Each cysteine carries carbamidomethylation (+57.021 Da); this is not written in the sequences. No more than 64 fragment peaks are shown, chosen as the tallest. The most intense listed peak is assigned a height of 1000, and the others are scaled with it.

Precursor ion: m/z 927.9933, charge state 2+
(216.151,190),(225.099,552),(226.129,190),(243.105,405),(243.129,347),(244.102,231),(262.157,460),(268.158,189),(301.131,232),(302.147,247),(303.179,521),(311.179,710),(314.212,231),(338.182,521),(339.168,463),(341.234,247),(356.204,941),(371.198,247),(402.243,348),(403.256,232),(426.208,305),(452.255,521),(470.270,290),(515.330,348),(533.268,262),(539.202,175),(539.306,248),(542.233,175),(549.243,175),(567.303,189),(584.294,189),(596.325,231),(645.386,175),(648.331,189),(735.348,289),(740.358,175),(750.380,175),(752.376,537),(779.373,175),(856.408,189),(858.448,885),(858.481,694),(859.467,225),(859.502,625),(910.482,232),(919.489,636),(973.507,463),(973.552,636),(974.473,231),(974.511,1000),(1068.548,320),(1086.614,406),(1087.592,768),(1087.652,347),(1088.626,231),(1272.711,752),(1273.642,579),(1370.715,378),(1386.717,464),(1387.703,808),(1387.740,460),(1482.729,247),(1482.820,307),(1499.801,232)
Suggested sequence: QNILNWLDSQQLVQR
Confidence in the match: confident, 99%
Modified residues: none; Molecular formula: C81H131N25O25; Mass error: -1.5 ppm; Explained intensity: 27%; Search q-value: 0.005; Order not fixed by the main ion series: Q1-N2, N5-L7, S9-Q11, Q14-R15
Explained peaks: b2-H2O = 225.10, b2 = 243.11, y2 = 303.18, b3-H2O = 338.18, b3-NH3 = 339.17, y3 = 402.24, b4-NH3 = 452.26, y4 = 515.33, b6-NH3 = 752.38, y7 = 858.48, parent-NH3²⁺ = 919.49, y8 = 973.51, y11 = 1386.72, y12 = 1499.80

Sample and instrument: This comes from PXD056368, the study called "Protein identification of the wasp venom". Sample details: organism: Vespa mandarinia; material: venom sac (female wasp); extract: acetone-precipitated protein, SDS-PAGE in-gel tryptic digest. enzyme=trypsin. The mass spectrometer used for acquisition was TripleTOF 5600+.